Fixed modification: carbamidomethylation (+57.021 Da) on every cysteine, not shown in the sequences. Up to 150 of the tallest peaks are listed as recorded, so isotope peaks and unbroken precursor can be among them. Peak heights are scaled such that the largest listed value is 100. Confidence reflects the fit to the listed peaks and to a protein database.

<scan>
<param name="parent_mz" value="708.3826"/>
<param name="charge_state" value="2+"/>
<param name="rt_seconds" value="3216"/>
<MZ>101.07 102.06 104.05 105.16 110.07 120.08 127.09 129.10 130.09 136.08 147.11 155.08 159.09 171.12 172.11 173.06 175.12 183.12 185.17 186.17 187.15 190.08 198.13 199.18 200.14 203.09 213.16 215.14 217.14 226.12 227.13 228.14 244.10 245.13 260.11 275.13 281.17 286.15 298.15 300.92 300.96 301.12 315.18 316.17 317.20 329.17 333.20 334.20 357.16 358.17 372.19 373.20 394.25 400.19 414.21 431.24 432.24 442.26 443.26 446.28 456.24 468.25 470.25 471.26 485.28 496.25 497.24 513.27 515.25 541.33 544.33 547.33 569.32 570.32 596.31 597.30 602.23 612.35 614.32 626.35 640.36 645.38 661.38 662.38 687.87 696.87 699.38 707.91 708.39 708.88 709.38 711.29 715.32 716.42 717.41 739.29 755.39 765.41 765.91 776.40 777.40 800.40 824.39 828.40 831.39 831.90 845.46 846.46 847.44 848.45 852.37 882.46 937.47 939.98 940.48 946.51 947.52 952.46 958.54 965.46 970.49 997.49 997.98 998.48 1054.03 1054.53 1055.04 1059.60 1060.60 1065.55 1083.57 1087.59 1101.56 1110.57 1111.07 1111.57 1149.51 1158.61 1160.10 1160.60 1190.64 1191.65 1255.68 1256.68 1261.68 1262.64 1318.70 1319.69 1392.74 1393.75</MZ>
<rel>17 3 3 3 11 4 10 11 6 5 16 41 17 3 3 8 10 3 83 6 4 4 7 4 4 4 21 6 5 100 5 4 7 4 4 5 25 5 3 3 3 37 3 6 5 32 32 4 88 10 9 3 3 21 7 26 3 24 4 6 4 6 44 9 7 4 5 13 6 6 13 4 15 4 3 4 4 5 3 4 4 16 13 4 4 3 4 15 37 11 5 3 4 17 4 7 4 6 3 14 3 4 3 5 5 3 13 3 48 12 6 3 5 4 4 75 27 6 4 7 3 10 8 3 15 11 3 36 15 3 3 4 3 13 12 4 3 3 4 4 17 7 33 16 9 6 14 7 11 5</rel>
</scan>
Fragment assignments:
m/z 226.12: b3
m/z 357.16: b4
m/z 185.17: int(IV-CO)
m/z 946.51: y8
m/z 847.44: y7
m/z 470.25: b5
m/z 155.08: b2
m/z 301.12: int(ADN)
m/z 1059.60: y9
m/z 333.20: y2
m/z 329.17: a4
m/z 947.52: y8 M+1
m/z 442.26: a5
m/z 400.19: int(VADN)
m/z 213.16: int(IV)
m/z 159.09: imm(W)
m/z 1190.64: y10
m/z 147.11: y1
m/z 569.32: b6
m/z 1060.60: y9 M+1
m/z 1318.70: y12
m/z 776.40: y6
m/z 661.38: y5
m/z 848.45: y7 M+1
m/z 129.10: y1-H2O
m/z 127.09: a2
m/z 358.17: b4 M+1
m/z 1261.68: y11
m/z 471.26: b5 M+1
m/z 1191.65: y10 M+1
m/z 198.13: a3
m/z 446.28: y3
m/z 130.09: y1-NH3
m/z 541.33: a6
m/z 215.14: int(TL)
m/z 952.46: b10-H2O
m/z 316.17: y2-NH3
m/z 186.17: int(IV-CO) M+1
m/z 217.14: int(MI-CO)
m/z 227.13: b3 M+1
m/z 640.36: b7
m/z 699.38: prec-H2O²⁺
m/z 547.33: y4
m/z 755.39: b8
m/z 260.11: int(GAM)
m/z 334.20: y2 M+1
m/z 662.38: y5 M+1
m/z 203.09: int(AM)
m/z 245.13: int(MI)
m/z 187.15: int(TL-CO)
m/z 570.32: b6 M+1
m/z 443.26: a5 M+1
m/z 104.05: imm(M)
m/z 777.40: y6 M+1
m/z 970.49: b10
m/z 373.20: int(GAMI)
m/z 1065.55: b11-H2O
m/z 171.12: int(VA)
m/z 1083.57: b11
m/z 315.18: y2-H2O
Peptide candidates: {"PGAMIVADNTLWK": "99%"}
Formula: C64H102N16O18S | Calculated mass: 1414.7279 Da | Precursor error: +16.1 ppm | Cleavages seen: 12 of 12 | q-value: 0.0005 | Measured neutral mass: 1414.751 Da | Order taken from the database: none

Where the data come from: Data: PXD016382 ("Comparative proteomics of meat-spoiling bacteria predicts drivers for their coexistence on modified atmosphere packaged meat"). Sample conditions: material: bacterial cells; medium: meat simulation medium; time: exponential growth phase. Peptides were produced with trypsin as the protease. Instrument: Q Exactive HF-X (fragmentation by HCD).